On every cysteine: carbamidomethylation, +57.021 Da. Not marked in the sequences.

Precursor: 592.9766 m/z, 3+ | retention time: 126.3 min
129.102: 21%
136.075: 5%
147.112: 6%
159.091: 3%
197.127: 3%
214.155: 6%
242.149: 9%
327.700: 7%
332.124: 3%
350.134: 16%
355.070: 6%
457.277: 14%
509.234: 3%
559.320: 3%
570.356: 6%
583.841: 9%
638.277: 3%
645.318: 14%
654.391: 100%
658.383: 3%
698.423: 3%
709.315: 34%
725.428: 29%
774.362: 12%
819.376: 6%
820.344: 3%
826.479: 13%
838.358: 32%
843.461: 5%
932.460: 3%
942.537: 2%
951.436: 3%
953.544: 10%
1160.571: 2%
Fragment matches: y1-H2O at 129.102 | y1 at 147.112 | b4 at 457.277 | y4 at 509.234 | b5 at 570.356 | y5 at 638.277 | y6-CH4SO at 645.318 | b6 at 698.423 | y6 at 709.315 | y7-CH4SO at 774.362 | y7-H2O at 820.344 | b7 at 826.479 | y7 at 838.358 | y8 at 951.436
Rank 1: TNKIIQQLEAEQM[Oxidation]SK 0.50; or TNKIIQQIEAEQM[Oxidation]SK 0.50

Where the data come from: Sample from Pseudomonas putida KT2440. The sample: strain: PaW85 (KT2440 isogenic); material: whole cells; genotype: rluA deletion; medium: M9 glucose + casamino acids; time: mid-log phase. Digested with trypsin. Mass spectrometer: LTQ Orbitrap XL.